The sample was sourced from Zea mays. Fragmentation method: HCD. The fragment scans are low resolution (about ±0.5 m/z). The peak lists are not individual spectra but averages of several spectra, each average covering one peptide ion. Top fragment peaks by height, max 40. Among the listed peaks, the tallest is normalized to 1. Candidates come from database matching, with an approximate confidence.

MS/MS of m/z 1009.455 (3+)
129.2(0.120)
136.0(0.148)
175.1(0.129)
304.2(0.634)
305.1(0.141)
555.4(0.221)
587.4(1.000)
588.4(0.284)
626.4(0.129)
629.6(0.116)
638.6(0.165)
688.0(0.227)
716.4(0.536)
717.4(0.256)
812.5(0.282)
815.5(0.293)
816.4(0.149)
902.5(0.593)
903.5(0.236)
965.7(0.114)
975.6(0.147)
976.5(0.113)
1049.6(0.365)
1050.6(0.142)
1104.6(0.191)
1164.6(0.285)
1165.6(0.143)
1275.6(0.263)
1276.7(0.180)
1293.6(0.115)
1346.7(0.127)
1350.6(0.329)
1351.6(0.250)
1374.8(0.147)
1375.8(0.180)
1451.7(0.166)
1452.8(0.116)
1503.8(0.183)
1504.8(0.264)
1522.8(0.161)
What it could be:
1. IRGLDQEYEGN[Deamidated]VEATGEDFSVEPADER (98%)
Molecular formula: C127H192N34O52
Labelled peaks: y1 175.1; y2 304.2; y5 587.4; y6 716.4; y7 815.5; y8 902.5; y9 1049.6; y10 1164.6; y11 1293.6; y12 1350.6; y13 1451.7; y14 1522.8; b5 555.4; b7 812.5; b8 975.6; b9 1104.6; b12 1375.8; b13 1504.8; y11-H2O 1275.6; y5 isotope 588.4; y6 isotope 717.4; y7 isotope 816.4; y8 isotope 903.5; b8 isotope 976.5; y9 isotope 1050.6; y10 isotope 1165.6; y12 isotope 1351.6; y13 isotope 1452.8